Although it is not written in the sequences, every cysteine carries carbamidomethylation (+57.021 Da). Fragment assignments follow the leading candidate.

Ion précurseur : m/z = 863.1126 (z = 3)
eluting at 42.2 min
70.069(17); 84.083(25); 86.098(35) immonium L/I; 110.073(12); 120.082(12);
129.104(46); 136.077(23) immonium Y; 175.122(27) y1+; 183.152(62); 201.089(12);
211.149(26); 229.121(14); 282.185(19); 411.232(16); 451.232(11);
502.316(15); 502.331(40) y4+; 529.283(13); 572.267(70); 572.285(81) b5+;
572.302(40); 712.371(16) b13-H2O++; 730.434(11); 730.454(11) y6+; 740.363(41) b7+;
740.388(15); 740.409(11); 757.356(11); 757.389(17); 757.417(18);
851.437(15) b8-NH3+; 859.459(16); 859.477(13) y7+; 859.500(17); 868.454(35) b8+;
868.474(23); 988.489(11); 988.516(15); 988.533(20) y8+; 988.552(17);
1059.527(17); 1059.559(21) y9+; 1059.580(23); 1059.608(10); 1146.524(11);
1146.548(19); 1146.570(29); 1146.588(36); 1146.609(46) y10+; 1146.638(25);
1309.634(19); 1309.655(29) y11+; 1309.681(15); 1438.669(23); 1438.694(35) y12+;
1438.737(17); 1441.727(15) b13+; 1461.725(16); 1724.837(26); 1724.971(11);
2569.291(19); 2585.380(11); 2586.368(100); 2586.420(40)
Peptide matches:
1. (carb)-SGRLDPAKPIAEYSAEELDTLLR (prob. 75%)
Observed mass: 2586.316 Da

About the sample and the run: The origin of the sample is Streptomyces globisporus. Conditions of this sample: material: mycelium; setting: rhizosphere isolate of wild medicinal plants; medium: ISP-4 broth; time: 3 days growth; extract: intracellular proteins, tryptic digest. The sample was digested using trypsin. Tandem mass spectra were obtained on TripleTOF 5600.